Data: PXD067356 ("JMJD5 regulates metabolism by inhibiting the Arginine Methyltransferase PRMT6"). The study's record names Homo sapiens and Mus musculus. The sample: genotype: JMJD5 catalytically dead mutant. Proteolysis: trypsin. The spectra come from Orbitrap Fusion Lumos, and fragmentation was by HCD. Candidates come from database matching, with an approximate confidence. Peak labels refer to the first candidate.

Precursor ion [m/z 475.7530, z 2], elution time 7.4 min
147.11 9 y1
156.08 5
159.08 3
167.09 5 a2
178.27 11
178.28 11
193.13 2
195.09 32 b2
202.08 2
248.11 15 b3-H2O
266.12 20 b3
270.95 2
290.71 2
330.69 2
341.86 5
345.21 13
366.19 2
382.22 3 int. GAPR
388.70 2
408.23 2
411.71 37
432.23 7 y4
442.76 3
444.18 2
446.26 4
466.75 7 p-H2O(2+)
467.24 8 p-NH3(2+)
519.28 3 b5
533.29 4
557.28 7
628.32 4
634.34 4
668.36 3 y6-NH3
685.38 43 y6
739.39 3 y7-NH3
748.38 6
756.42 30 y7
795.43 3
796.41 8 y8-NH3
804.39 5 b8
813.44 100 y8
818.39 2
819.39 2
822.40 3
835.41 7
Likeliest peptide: HGAPRPGMK - 0.99
Molecular formula: C40H67N15O10S; Calculated mass: 949.4916 Da; Protein: Ubiquitin carboxyl-terminal hydrolase 54 (USP54, Q70EL1); Protein positions: 1276-1284; Neutral mass: 949.491 Da; Order not fixed by the main ion series: P4-R5, P6-M8